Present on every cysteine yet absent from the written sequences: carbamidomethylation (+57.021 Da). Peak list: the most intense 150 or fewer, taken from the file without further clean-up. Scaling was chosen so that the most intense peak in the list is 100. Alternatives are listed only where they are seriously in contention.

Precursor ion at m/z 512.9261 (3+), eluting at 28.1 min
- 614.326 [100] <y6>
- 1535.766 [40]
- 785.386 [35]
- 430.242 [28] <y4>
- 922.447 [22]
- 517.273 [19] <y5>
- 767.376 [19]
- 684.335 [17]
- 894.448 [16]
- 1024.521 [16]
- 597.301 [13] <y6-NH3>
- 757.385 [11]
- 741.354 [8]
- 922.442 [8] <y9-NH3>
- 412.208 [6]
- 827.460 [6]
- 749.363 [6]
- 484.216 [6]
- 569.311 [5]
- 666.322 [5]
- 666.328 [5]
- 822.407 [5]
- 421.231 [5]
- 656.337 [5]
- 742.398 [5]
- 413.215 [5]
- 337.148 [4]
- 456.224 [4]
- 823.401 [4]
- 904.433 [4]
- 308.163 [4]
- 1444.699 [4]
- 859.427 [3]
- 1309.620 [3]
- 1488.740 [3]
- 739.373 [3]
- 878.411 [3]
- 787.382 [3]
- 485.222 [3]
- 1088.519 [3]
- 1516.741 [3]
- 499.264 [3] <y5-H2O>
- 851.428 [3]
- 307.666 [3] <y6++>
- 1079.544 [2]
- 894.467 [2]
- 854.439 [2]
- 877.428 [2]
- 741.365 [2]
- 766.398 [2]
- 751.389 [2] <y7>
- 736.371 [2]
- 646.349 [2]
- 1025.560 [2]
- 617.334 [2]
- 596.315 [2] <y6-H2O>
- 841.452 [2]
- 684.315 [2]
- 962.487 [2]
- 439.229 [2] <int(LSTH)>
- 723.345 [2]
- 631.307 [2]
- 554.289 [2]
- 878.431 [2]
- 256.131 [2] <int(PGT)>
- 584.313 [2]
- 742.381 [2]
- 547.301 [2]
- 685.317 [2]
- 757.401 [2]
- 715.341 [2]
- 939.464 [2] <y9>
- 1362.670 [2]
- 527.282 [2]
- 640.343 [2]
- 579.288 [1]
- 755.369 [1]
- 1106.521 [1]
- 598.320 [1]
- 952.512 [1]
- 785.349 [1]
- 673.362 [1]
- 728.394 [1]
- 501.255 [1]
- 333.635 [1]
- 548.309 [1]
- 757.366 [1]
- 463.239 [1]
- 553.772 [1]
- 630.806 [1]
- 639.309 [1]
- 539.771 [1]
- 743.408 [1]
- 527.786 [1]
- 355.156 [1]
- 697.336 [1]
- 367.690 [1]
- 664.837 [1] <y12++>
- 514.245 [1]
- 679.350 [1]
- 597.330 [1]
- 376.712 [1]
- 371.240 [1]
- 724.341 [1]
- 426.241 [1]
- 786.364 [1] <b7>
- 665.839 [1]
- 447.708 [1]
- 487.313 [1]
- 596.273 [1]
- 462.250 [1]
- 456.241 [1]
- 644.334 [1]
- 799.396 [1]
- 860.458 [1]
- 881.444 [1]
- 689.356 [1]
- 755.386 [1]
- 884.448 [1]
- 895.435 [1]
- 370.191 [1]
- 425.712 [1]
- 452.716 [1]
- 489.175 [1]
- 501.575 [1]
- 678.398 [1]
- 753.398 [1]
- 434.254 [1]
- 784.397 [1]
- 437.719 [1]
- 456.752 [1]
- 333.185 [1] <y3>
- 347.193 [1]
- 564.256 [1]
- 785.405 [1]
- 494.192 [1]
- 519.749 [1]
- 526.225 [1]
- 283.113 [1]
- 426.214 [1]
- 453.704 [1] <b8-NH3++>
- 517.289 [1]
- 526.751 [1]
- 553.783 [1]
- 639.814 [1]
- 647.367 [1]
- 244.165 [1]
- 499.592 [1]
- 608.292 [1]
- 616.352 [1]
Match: [Gln->pyro-Glu]-QPEFLSTHPSPGTR [90%]
PTMs: cyclisation to pyroglutamate on the N-terminus | Chemical formula: C68H101N19O22 | Theoretical neutral mass: 1535.7369 Da | Precursor error: +12.7 ppm | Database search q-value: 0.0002

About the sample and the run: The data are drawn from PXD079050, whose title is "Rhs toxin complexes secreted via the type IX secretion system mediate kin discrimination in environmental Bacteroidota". Origin (species): Chryseobacterium nematophagum. Sample conditions: material: culture supernatant (secreted proteins); genotype: wild type; time: overnight culture; extract: TCA precipitation. Peptides were produced with trypsin as the protease. The mass spectrometer was timsTOF HT.